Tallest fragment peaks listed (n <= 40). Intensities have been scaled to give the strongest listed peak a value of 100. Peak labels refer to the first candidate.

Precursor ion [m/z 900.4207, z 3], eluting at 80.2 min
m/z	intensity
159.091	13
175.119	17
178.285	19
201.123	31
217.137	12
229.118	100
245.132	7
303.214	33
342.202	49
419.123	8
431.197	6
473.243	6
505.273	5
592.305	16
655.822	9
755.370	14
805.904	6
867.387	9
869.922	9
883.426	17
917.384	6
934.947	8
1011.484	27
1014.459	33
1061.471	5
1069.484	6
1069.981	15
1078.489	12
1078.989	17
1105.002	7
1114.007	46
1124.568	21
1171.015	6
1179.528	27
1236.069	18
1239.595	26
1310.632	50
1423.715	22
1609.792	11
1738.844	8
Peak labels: 159.091 immonium W, 175.119 y1, 201.123 a2, 217.137 int(IM-CO), 229.118 b2, 245.132 int(IM), 303.214 y2, 342.202 b3, 419.123 int(C[Carbamidomethyl]EE), 473.243 b4, 505.273 y4, 592.305 y5, 655.822 y11 2+, 755.370 y6, 869.922 y14 2+, 883.426 y7, 1011.484 y8, 1014.459 y16 2+, 1069.484 y17-H2O 2+, 1069.981 y17-NH3 2+, 1078.489 y17 2+, 1078.989 y17 2+ iso1, 1105.002 y18-H2O 2+, 1114.007 y18 2+, 1124.568 y9, 1171.015 y19-NH3 2+, 1179.528 y19 2+, 1236.069 y20 2+, 1239.595 y10, 1310.632 y11, 1423.715 y12, 1609.792 y13, 1738.844 y14
Peptide call: VEIMAQC[Carbamidomethyl]EEWIADIQQYSSDKR
Assignment confidence: 99%
Calculated monoisotopic mass: 2698.2367 Da
Mass error: +1.3 ppm
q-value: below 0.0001
Protein: Dual E2 ubiquitin-conjugating enzyme/E3 ubiquitin-protein ligase BIRC6 (BIRC6, Q9NR09)
Taxon: Homo sapiens
Stretches of unproven order: V1-E2, C7-E8, S19-D20

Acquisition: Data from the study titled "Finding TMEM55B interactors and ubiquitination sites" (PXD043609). Organism: Homo sapiens. The study asks how the lysosomal protein TMEM55B coordinates cellular responses to oxidative stress. GFP-tagged TMEM55B (wild type or the PPXY-motif mutant P66A) was immunoprecipitated from U2OS cells treated with or without sodium arsenite, and the interactors and ubiquitination sites of TMEM55B were identified by mass spectrometry. The sample: strain: U2OS; material: cells; genotype: overexpression of TMEM55B-GFP; extract: GFP immunoprecipitation, gel bands. The protease used was trypsin. Instrument: Orbitrap Fusion Lumos (fragmentation by HCD).